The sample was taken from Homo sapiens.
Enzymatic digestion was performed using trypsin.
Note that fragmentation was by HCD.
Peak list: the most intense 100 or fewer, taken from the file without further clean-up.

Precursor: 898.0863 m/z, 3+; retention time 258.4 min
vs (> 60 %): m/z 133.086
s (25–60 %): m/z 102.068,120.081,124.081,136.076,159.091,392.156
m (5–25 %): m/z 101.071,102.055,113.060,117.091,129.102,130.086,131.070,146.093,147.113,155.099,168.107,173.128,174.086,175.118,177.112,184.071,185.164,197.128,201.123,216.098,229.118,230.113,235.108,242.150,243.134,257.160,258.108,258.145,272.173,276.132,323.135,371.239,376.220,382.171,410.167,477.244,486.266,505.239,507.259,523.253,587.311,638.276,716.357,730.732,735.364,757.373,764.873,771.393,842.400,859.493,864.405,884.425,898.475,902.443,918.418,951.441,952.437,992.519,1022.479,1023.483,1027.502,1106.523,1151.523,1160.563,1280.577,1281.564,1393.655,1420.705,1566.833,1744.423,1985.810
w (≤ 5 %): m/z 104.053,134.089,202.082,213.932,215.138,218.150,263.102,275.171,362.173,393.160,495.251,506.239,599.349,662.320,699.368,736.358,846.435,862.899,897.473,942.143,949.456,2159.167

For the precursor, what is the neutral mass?
2691.237 Da, which is the difference m/z − 1.00728 multiplied by 3.

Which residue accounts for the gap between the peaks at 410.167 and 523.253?
Between the peaks lies a gap of 113.086, matching leucine or isoleucine (L/I), for which the residue mass is 113.084.

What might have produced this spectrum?
(pyro)-QPNSLDFVTQWLEEASEDLMTQK
Posterior probability: 0.99
Close rivals: none

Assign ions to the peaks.
- 120.08: imm. F
- 392.16: b4-H2O
- 159.09: imm. W
- 376.22: y3
- 638.28: b6
- 410.17: b4
- 129.10: y1-H2O
- 951.44: y8
- 505.24: b5-H2O
- 523.25: b5
- 1022.48: y9
- 101.07: imm. Q
- 147.11: y1
- 1280.58: y11
- 323.14: b3
- 382.17: a4
- 1151.52: y10
- 507.26: y4
- 735.36: y6
- 1393.66: y12
- 1281.56: b11-H2O
- 864.41: y7
- 884.43: b8
- 130.09: y1-NH3
- 102.06: imm. E
- 952.44: y8 13C
- 257.16: y2-H2O
- 258.15: y2-NH3
- 1023.48: y9 13C
- 393.16: b4-H2O 13C
- 104.05: imm. M
- 275.17: y2
- 506.24: b5-H2O 13C
- 362.17: internal-DFV

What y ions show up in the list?
y1, y2, y3, y4, y6, y7, y8, y9, y10, y11 and y12.

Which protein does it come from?
T-complex protein 11-like protein 1 (TCP11L1, Q9NUJ3), residues 257 to 279.

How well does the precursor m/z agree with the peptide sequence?
That is an error of -0.1 ppm, since the calculated m/z is 898.0864.